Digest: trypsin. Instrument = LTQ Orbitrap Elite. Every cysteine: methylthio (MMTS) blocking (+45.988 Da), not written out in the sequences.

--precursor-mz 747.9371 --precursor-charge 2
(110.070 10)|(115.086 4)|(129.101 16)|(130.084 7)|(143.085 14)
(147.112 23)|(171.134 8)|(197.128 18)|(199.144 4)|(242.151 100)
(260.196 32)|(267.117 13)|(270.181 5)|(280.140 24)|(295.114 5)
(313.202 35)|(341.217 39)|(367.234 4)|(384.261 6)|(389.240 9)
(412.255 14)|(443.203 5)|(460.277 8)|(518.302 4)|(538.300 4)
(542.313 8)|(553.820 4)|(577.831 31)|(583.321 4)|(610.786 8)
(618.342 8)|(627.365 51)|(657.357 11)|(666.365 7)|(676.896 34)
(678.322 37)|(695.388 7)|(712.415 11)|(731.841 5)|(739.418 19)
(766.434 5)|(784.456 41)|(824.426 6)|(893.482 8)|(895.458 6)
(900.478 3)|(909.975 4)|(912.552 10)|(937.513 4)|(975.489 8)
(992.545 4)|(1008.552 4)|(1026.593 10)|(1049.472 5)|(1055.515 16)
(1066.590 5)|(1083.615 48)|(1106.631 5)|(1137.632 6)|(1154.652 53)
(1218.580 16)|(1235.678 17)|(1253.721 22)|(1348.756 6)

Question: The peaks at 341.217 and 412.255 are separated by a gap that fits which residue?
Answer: The spacing comes out at 71.038. That corresponds to alanine (A), residue mass 71.037.

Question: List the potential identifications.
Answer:
#1 AAVVAGNKPNLAELK (very strong)

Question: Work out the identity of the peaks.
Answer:
mz,ion
115.086,a2
129.101,y1-H2O
130.084,y1-NH3
147.112,y1
199.144,internal-VV
242.151,b3
260.196,y2
270.181,internal-AVV
341.217,b4
384.261,a5
389.240,y3
412.255,b5
460.277,y4
518.302,b11++
542.313,y10++
553.820,b12++
577.831,y11++
583.321,b7
618.342,b13++
627.365,y12++
666.365,b14-NH3++
676.896,y13++
712.415,y14++
739.418,parent-NH3++
784.456,y7
912.552,y8
1026.593,y9
1066.590,y10-NH3
1083.615,y10
1106.631,b12
1137.632,y11-NH3
1154.652,y11
1235.678,b13
1253.721,y12
1348.756,b14

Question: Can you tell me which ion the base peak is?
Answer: The ion b3 accounts for m/z 242.151: the first 3 residues (AAV), charge 1+.